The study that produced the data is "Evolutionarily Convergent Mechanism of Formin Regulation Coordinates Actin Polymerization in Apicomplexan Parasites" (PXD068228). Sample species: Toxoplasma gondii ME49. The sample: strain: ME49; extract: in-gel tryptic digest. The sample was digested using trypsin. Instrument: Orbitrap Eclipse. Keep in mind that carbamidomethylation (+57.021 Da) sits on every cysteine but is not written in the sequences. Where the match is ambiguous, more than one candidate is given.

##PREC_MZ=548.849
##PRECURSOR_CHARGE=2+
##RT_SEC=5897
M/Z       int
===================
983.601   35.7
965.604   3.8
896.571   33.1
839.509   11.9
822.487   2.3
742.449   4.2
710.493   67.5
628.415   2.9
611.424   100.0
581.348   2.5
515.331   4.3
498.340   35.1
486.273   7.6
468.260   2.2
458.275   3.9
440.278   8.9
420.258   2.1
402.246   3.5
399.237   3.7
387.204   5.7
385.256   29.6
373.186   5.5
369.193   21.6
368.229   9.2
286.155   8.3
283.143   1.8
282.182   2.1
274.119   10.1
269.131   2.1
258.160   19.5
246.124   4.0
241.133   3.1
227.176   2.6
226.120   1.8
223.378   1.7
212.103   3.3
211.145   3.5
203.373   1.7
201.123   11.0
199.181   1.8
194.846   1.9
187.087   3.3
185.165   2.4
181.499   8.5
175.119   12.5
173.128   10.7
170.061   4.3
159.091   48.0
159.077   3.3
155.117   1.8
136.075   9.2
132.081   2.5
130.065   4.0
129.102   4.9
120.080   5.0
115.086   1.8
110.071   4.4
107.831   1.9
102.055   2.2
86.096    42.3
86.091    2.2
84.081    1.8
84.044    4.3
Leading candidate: ISWVLIPLR
Estimated confidence: 99%
Lower-ranked matches: none
Matched intensity: 82%; Bond coverage: 7 of 8; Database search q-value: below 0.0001; From protein: RNB family domain-containing protein (TGME49_239480, S8F4S1); Location: 365-373; Taxon: Toxoplasma gondii; Precursor neutral mass: 1095.683 Da
Fragment assignments: 175.12 [y1], 385.26 [y3], 498.34 [y4], 611.42 [y5], 710.49 [y6], 896.57 [y7], 983.60 [y8], 201.12 [b2], 387.20 [b3], 486.27 [b4], 368.23 [y3-NH3], 440.28 [y7-NH3²⁺], 369.19 [b3-H2O], 468.26 [b4-H2O], 581.35 [b5-H2O], 173.13 [a2], 458.28 [a4], 199.18 [LI-CO internal], 211.15 [IP internal], 227.18 [LI internal], 246.12 [SW-CO internal], 258.16 [WV-CO internal], 274.12 [SW internal], 286.16 [WV internal], 373.19 [SWV internal], 399.24 [WVL internal], 86.10 [L/I immonium], 159.09 [W immonium]